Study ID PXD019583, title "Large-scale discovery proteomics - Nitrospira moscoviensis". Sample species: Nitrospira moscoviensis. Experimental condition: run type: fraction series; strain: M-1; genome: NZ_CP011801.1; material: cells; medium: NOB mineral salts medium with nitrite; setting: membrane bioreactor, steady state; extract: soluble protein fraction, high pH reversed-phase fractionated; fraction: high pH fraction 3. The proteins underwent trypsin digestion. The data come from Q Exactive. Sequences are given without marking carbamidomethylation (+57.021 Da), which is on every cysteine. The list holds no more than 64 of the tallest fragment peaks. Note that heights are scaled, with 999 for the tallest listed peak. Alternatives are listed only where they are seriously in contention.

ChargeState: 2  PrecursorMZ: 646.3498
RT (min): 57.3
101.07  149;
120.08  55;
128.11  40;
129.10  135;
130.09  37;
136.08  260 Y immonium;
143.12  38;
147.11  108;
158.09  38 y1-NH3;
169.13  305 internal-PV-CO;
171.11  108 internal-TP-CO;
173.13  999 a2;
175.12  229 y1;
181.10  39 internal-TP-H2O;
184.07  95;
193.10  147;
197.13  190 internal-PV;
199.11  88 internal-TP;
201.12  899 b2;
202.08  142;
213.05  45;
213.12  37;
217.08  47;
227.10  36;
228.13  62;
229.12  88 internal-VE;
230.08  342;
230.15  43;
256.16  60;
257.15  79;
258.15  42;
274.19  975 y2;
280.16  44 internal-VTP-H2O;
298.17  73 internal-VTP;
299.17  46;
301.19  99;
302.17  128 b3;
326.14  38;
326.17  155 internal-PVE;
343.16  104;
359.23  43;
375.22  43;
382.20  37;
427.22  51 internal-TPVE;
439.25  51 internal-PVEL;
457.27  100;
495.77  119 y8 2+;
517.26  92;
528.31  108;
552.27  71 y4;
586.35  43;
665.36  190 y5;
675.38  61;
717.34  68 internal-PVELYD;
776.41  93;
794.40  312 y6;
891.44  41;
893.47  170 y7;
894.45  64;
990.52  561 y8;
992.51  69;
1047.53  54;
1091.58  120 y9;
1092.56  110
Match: TVTPVELYDVR, very likely
Monoisotopic mass: 1290.6820 Da
Precursor mass error: +2.4 ppm
Matched intensity: 68%
Bond coverage: 8 of 10
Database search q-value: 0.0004
Protein match: Putative Quercetin 2,3-dioxygenase (NITMOv2_0011, A0A0K2G6A6)
Position in protein: 183-193
Species: Nitrospira moscoviensis
Neutral mass: 1290.685 Da